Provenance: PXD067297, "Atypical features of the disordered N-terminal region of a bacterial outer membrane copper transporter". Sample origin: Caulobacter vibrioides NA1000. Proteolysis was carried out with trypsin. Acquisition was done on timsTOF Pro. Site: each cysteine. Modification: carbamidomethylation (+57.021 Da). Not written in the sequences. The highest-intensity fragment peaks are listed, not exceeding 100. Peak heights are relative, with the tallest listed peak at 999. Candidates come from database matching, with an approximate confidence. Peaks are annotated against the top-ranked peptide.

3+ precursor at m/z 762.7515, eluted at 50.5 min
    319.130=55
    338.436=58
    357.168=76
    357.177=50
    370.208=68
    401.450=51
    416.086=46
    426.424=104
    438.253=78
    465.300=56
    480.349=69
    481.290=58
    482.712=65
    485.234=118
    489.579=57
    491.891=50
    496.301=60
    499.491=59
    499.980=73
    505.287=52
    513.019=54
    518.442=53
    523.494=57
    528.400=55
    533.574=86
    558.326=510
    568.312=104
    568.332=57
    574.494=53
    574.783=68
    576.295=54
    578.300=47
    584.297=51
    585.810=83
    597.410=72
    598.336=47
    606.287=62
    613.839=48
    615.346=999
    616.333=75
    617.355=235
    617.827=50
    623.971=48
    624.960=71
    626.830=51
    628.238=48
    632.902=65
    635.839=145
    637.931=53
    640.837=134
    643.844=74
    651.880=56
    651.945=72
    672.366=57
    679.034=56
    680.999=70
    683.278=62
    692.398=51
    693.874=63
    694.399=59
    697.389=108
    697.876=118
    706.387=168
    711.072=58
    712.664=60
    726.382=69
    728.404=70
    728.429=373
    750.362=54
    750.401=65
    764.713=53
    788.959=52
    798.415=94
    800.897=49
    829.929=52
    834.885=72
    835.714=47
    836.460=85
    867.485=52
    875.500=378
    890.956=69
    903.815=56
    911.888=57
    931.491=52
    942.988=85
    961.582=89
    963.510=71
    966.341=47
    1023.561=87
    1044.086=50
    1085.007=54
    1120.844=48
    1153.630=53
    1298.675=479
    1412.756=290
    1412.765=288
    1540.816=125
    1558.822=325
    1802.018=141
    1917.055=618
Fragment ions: 357.18 int. LQD | 370.21 b4 | 438.25 y9(2+) | 485.23 b5 | 558.33 y6 | 568.33 y11(2+) | 615.35 y7 | 640.84 b13-H2O(2+) | 697.88 b14-NH3(2+) | 706.39 b14(2+) | 728.43 y8 | 836.46 b16(2+) | 875.50 y9 | 1298.68 b13 | 1540.82 b15-H2O | 1558.82 b15 | 1802.02 y18 | 1917.06 y19
Peptide: AGLQDPSKPIGSFLFLGPTGVGK
Assignment confidence: very likely
Other possibilities: none
PTMs: none
Chemical formula: C106H168N26O30
Precursor mass error: -4.1 ppm
Explained intensity: 45%
Bond coverage: 8 of 22
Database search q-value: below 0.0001
From protein: Chaperone protein ClpB (clpB, Q9A9T4)
Position in protein: 587-609
Measured neutral mass: 2285.233 Da
Residues whose order the peaks leave open: A1-Q4, P6-S12, P18-K23